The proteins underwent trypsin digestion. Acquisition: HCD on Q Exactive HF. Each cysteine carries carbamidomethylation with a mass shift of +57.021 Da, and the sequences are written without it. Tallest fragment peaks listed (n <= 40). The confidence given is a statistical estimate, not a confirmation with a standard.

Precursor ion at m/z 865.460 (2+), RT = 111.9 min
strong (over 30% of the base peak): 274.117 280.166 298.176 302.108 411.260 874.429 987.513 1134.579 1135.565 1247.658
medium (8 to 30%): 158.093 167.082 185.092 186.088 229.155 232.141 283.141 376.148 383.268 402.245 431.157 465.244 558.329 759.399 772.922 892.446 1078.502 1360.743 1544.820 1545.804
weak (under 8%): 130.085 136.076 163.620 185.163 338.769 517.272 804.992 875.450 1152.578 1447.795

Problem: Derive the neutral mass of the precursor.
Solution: 1728.905 Da, calculated as (m/z − 1.00728) × 2.

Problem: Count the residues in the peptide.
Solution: Number of residues: 16.

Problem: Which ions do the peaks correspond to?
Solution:
158.093	a2
167.082	int. PS-H2O
185.092	int. PS
186.088	b2
232.141	y2
280.166	int. PSI-H2O
283.141	b3
298.176	int. PSI
402.245	y4
411.260	int. PSII
465.244	b5-H2O
517.272	y5
558.329	int. PSIIF
759.399	y7
772.922	y14++
874.429	y8
987.513	y9
1134.579	y10
1247.658	y11
1360.743	y12
1447.795	y13
1544.820	y14

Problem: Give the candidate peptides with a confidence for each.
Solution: NAPSIIFIDEIDAVGR - 0.99

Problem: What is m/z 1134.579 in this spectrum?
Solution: m/z 1134.579 is y10: the last 10 residues (FIDEIDAVGR), charge 1+.

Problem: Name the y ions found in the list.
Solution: y2, y4, y5, y7, y8, y9, y10, y11, y12, y13 and y14.